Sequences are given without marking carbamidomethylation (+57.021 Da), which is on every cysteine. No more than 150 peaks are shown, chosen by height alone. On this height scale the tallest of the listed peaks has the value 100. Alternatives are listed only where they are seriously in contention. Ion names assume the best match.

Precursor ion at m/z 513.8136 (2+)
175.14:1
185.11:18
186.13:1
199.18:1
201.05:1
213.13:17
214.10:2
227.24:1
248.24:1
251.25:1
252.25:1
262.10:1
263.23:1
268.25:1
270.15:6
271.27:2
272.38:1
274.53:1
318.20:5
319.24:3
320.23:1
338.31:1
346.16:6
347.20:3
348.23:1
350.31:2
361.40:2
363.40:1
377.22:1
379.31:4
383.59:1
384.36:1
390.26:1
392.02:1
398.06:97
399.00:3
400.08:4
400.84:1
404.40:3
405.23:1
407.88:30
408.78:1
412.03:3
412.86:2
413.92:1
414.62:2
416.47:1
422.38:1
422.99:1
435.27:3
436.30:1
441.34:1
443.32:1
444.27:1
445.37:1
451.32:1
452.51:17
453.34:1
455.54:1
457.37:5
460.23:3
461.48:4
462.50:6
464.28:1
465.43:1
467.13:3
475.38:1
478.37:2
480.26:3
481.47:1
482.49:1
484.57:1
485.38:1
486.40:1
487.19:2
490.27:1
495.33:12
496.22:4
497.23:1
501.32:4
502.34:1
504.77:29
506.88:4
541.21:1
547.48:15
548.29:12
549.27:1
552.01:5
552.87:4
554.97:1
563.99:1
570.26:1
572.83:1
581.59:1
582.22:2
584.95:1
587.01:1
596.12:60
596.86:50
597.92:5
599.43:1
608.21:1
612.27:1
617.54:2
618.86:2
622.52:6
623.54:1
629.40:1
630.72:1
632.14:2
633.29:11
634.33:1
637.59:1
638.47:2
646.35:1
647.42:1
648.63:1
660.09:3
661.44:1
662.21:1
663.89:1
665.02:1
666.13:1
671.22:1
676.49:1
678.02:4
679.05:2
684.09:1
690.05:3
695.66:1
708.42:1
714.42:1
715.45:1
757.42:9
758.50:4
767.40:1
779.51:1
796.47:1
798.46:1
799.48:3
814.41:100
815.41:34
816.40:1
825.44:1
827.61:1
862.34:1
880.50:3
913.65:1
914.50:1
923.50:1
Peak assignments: 185.11 = a2, 213.13 = b2, 270.15 = b3, 379.31 = y7^2, 407.88 = y8^2, 457.37 = y9^2, 480.26 = b5, 504.77 = precursor-18^2, 547.48 = y5, 757.42 = y7, 758.50 = y7 isotope, 814.41 = y8, 815.41 = y8 isotope, 880.50 = b9
Candidate: LVGPLGELTK
P(correct): 0.99
Mods: none | Calculated mass: 1025.6121 Da | Mass error: +0.5 ppm | Matched intensity: 37% | Bonds covered: 5 of 9 | Order not shown by the fragments: P4-L5, G6-T9

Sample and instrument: Species: Magallana gigas. Experimental condition: material: gill mitochondria; extract: phosphoprotein-enriched mitochondrial proteins. The protease here was trypsin. Fragment masses are of low resolution, good to about 0.5 m/z.